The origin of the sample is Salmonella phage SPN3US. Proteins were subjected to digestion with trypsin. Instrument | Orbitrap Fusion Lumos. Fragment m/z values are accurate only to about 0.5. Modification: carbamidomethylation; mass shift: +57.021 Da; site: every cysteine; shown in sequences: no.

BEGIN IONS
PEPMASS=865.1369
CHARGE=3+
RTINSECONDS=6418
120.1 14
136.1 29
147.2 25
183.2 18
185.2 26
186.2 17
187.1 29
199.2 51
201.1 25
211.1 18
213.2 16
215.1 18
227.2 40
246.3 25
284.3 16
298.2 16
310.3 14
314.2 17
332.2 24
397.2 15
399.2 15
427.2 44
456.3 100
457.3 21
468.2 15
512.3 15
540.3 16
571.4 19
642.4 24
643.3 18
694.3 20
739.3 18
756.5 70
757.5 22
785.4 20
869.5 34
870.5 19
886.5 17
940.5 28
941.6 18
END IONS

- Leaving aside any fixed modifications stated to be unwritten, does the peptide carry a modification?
  No modifications to list.

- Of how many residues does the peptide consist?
  A total of 25 residues.

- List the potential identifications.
  LIAELDTPAATLSEDLALNADPLVK
Confidence: almost certain
Next best: -

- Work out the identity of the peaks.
  147.2	y1
199.2	a2
227.2	b2
246.3	y2
298.2	b3
427.2	b4
456.3	y4
457.3	y4 isotope
540.3	b5
571.4	y5
642.4	y6
756.5	y7 or b7
869.5	y8
870.5	y8 isotope
940.5	y9
941.6	y9 isotope